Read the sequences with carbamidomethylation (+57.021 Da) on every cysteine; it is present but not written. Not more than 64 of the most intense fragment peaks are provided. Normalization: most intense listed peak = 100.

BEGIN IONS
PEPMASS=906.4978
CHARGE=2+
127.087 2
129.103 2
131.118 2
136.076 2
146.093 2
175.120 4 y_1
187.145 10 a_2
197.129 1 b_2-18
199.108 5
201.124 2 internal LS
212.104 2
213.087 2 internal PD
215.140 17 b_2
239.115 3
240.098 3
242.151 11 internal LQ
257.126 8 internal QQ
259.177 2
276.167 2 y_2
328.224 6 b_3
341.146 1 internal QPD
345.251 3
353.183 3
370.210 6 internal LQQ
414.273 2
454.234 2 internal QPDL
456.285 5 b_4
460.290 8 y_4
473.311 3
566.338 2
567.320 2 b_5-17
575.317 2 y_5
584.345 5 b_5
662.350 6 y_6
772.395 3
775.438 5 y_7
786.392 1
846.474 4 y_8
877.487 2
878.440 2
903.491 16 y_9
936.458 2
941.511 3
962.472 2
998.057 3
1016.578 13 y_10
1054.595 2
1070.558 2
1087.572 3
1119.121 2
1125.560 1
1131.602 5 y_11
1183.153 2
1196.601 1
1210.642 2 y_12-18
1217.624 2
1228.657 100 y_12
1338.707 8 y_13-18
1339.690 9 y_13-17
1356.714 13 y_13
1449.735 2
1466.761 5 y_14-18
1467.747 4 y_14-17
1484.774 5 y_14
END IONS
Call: TLLQQPDLGALSDALTR
Estimated probability: 99%
Elemental formula: C78H134N22O27; Mass error: +1.2 ppm; Intensity explained: 80%; Order taken from the database: T1-L2, A14-L15

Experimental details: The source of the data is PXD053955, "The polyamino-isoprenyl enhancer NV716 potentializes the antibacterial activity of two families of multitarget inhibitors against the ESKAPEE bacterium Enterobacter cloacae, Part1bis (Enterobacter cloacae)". The sample comes from Enterobacter cloacae. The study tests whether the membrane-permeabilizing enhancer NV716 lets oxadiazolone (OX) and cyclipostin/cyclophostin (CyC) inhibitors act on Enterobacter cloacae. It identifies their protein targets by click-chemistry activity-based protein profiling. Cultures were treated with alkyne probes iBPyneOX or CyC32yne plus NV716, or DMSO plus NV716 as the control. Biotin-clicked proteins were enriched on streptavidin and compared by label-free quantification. Recorded for this sample: strain: ATCC 23355; material: cell lysate; extract: streptavidin enrichment of click-labelled proteins. The digestion used trypsin. Instrument of acquisition: Q Exactive Plus. Fragment peaks have been charge-reduced to 1+ wherever their charge could be determined.